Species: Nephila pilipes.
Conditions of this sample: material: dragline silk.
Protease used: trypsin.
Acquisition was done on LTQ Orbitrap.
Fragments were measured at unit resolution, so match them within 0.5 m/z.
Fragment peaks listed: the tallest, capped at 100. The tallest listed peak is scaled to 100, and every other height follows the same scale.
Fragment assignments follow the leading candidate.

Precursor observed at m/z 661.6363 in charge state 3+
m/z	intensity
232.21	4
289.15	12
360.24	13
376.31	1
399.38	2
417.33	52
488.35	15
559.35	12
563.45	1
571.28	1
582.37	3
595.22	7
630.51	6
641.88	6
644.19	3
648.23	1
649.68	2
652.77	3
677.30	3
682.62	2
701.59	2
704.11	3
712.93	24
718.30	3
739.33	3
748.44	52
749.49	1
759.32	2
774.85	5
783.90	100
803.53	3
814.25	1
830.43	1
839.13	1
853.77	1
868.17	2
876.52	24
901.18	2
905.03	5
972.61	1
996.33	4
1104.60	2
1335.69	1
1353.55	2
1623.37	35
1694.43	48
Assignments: 232.21 is y2, 289.15 is y3, 360.24 is y4, 417.33 is y5, 488.35 is y6, 559.35 is y7, 630.51 is y8, 701.59 is y9, 595.22 is b6, 739.33 is b8, 996.33 is b11, 641.88 is b15++, 1353.55 is b16, 677.30 is b16++, 712.93 is b17++, 748.44 is b18++, 783.90 is b19++, 876.52 is b22++, 905.03 is b23++, 704.11 is b17-H2O++, 774.85 is b19-H2O++, 803.53 is b20-H2O++
Shortlist:
1. GYGPGYSGEGASGAAAAAAGAGGR (near certain, 99%)
PTMs: none | Precursor error: -0.4 ppm | Taxon: Nephila pilipes